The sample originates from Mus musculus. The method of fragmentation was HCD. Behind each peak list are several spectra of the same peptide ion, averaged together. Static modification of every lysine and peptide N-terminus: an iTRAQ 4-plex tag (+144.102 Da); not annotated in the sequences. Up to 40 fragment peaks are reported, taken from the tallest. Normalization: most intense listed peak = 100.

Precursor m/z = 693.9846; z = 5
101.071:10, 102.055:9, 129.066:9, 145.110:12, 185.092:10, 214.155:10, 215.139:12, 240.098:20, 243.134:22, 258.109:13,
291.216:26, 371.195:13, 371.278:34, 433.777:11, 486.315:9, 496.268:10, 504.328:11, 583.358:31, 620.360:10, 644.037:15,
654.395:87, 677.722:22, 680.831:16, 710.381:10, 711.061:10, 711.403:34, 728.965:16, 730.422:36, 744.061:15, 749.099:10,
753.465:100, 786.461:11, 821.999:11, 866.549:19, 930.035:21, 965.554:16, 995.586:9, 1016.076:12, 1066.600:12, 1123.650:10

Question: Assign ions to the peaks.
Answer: y1 +K at 291.216, y3 +NV at 504.328, y5 +PE at 730.422, y15(3+) at 710.381, y16(3+) +T at 744.061, b2 +LL at 371.278, b4 +PD at 583.358, b5 +A at 654.395, b6 +V at 753.465, b7 +L at 866.549, b8 +E at 995.586, b9 +Q at 1123.650, y3-H2O at 486.315, y9-H3PO4(2+) at 728.965, y11-H3PO4(2+) at 821.999, y13-H3PO4(2+) at 930.035, y14-H3PO4(2+) at 965.554, y15-H3PO4(2+) at 1016.076, y16-H3PO4(2+) at 1066.600, LT internal at 215.139, EQ-H2O internal at 240.098, LE internal at 243.134, EQ internal at 258.109, LEQ internal at 371.195, Q immonium at 101.071, E immonium at 102.055, whole tag at 145.110

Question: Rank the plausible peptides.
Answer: LLPDAVLEQLTTASEADIKKS(ph)PENVK
Probability: 0.98
Next best: none close

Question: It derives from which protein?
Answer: U3 small nucleolar RNA-associated protein NOL7 (Nol7, Q9D7Z3), residues 109 to 134.

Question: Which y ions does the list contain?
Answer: y1, y3, y5, y15 and y16.

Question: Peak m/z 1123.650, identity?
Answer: The peak at m/z 1123.650 belongs to b9, i.e. the first 9 residues (LLPDAVLEQ), charge 1+.

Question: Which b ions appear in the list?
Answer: b2, b4, b5, b6, b7, b8 and b9.